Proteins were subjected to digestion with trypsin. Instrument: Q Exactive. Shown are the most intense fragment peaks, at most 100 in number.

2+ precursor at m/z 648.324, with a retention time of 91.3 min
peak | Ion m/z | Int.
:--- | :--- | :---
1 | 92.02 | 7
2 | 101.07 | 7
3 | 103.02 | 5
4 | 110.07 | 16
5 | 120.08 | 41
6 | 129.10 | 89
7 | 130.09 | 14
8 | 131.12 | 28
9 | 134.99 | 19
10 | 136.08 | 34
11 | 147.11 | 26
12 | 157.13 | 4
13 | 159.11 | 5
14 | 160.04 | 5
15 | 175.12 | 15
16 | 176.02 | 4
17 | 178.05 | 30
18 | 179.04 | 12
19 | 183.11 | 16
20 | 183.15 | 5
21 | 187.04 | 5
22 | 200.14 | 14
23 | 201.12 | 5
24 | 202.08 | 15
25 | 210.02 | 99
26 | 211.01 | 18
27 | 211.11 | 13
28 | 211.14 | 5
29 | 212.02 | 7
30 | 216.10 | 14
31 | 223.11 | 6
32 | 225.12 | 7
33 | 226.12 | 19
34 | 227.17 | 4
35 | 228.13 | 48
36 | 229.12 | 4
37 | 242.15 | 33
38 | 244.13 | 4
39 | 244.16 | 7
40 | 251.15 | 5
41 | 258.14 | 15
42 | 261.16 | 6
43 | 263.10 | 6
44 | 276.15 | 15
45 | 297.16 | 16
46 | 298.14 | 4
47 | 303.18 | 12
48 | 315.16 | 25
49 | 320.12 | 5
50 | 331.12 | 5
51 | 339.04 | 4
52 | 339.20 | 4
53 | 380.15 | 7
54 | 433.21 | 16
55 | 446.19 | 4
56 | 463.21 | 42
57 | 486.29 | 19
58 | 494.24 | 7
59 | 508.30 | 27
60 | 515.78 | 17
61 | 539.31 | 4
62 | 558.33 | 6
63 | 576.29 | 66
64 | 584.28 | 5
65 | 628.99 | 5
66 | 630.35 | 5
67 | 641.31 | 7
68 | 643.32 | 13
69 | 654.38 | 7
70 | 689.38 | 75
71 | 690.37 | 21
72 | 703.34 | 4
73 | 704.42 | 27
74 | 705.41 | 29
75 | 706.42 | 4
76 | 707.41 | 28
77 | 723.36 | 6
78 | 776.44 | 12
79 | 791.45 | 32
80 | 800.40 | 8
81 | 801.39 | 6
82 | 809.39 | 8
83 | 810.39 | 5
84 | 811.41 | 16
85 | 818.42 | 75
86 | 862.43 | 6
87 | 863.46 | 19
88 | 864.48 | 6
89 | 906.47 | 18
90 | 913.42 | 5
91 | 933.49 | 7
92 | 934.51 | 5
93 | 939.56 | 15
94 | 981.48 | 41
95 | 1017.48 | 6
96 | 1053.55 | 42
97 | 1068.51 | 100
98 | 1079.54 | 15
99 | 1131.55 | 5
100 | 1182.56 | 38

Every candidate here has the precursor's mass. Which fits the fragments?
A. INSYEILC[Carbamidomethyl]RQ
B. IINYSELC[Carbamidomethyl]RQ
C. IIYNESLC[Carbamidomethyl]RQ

A, that is, INSYEILC[Carbamidomethyl]RQ. The counts of b and y ions that match are 10 for A, 5 for B and 5 for C.

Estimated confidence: 99%
Fragment matches:
- 303.18: y2+
- 463.21: y3+
- 576.29: y4+
- 689.38: y5+
- 818.42: y6+
- 981.48: y7+
- 1068.51: y8+
- 1182.56: y9+
- 228.13: b2+
- 315.16: b3+
- 800.40: y6-H2O+
- 801.39: y6-NH3+
- 211.11: b2-NH3+
- 297.16: b3-H2O+
- 298.14: b3-NH3+
- 1131.55: b9-H2O+
- 200.14: a2+
- 380.15: internal-SYE
- 101.07: imm(Q)
- 136.08: imm(Y)